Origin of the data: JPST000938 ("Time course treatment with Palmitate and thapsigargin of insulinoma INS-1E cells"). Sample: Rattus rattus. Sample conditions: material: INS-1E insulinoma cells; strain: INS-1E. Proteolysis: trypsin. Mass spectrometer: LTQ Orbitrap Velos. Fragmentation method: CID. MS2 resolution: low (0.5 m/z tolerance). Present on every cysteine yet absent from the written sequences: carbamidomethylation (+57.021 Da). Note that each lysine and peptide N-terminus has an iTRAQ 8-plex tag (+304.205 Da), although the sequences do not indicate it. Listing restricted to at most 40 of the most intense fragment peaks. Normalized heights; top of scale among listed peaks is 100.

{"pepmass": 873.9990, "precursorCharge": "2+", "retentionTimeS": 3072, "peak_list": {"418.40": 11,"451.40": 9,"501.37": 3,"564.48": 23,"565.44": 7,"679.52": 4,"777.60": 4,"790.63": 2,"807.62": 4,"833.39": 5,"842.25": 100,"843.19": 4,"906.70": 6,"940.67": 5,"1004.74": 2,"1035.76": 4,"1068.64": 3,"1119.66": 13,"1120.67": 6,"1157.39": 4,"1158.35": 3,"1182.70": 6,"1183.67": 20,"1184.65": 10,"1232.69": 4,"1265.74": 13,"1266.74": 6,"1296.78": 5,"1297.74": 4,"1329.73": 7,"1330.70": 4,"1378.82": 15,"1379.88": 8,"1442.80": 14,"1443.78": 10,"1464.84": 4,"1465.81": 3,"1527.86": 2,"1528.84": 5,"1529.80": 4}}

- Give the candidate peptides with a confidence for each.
  IM[+15.9949]FEVQDLK
Match confidence: 99%

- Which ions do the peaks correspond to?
  y1 +K	451.40
y2 +L	564.48
y3 +D	679.52
y4 +Q	807.62
y5 +V	906.70
y6 +E	1035.76
y7 +F	1182.70
y8 +M[+15.9949]	1329.73
b1 +I	418.40
b2 +M[+15.9949]	565.44
b5 +FEV	940.67
b6 +Q	1068.64
b7 +D	1183.67
b8 +L	1296.78
y4-NH3	790.63
b7 isotope	1184.65
b8 isotope	1297.74
y8 isotope	1330.70

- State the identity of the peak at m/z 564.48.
  That's y2 at m/z 564.48, in other words the last 2 residues (LK), charge 1+.

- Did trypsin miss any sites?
  It has none.

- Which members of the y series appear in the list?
  y1, y2, y3, y4, y5, y6, y7 and y8.

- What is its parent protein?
  Cytoplasmic dynein 1 heavy chain 1 (Dync1h1, P38650, Rattus norvegicus), residues 2339 to 2347; it is shared, with other genes numbering 1.